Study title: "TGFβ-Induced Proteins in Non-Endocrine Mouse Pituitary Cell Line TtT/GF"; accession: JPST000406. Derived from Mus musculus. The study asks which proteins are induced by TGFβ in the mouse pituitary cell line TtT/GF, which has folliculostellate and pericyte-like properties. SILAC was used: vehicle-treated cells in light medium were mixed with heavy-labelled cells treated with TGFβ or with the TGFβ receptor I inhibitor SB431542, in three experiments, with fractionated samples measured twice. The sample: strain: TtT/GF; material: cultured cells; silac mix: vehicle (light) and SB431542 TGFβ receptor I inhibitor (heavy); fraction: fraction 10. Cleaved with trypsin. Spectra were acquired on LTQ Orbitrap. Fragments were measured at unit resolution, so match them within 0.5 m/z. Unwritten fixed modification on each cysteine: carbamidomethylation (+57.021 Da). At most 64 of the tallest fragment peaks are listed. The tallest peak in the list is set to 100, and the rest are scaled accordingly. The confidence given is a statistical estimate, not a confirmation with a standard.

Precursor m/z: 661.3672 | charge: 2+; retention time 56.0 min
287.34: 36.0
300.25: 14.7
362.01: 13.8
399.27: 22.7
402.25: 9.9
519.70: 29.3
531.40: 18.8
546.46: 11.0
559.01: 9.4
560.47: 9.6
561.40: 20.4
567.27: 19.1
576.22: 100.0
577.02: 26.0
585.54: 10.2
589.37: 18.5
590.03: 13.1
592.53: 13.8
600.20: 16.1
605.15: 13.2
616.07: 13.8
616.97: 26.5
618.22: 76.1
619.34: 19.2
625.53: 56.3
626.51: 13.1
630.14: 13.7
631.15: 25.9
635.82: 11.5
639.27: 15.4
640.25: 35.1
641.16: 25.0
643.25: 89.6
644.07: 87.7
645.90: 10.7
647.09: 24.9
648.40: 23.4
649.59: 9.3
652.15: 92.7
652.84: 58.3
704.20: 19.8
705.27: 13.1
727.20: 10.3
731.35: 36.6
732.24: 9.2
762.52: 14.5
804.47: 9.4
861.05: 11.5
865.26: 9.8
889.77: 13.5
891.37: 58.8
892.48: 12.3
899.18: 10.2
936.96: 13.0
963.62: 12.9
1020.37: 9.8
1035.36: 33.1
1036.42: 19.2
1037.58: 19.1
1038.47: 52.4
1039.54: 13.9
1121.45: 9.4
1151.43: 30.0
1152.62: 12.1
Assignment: AVLFCLSEDK[Label:13C(6)]K[Label:13C(6)] (0.99)
Modified residues: a heavy SILAC label on K10 and a heavy SILAC label on K11
Chemical formula: C46[13C]12H96N14O18S
Calculated mass: 1320.7150 Da
Mass error: +3.6 ppm
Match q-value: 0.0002
Neutral mass: 1320.720 Da
Fragment assignments:
  287.34 y2
  402.25 y3
  618.22 y5
  731.35 y6
  891.37 y7
  1038.47 y8
  519.70 y8++
  576.22 y9++
  704.20 b6
  1035.36 b9
  600.20 y5-H2O
  1151.43 y9 or b10-H2O
  652.15 precursor-H2O++
  619.34 y5 iso1
  732.24 y6 iso1
  892.48 y7 iso1
  1036.42 b9 iso1
  1039.54 y8 iso1